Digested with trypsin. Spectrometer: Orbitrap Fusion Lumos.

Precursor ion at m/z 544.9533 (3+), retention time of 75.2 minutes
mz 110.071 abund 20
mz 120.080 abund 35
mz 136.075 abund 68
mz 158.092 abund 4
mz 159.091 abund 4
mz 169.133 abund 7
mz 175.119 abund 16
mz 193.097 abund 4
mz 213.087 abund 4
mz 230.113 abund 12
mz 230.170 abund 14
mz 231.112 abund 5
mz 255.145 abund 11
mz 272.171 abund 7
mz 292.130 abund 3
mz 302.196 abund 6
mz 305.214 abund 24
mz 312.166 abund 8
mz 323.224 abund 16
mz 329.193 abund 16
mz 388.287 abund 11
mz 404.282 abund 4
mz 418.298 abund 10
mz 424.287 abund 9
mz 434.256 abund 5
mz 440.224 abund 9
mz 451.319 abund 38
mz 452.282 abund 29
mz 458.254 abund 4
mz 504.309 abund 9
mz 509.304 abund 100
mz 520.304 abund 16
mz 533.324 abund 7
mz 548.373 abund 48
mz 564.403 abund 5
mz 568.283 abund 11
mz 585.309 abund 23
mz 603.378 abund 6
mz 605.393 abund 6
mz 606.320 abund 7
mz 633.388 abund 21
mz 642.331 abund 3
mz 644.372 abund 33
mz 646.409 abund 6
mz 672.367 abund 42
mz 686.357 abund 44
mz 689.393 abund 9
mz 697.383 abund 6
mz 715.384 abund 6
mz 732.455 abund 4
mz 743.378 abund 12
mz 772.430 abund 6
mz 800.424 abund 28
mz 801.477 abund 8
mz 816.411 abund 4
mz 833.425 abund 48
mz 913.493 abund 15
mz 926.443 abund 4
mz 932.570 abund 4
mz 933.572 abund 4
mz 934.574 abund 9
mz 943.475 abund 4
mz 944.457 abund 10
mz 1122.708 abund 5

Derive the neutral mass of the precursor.
1631.838 Da. Working: subtract the proton mass 1.00728 from the m/z, then multiply by 3.

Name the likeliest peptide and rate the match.
[TMTpro]-FGYQFTQQGPR
Probability correct: 0.99

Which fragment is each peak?
y1 (175.119); y2 (272.171); y3 (329.193); y5 (585.309); y6 (686.357); y7 (833.425); b1 (452.282); b2 (509.304); b3 (672.367); b4 (800.424); y1-17 (158.092); y2-17 (255.145); y3-17 (312.166); y4-17 (440.224); y5-17 (568.283); y8-18 (943.475); y8-17 (944.457); a1 (424.287); a3 (644.372); a4 (772.430); internal TQ (230.113); internal YQ (292.130); immonium F (120.080); immonium Y (136.075); intact tag (305.214)

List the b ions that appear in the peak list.
b1, b2, b3 and b4.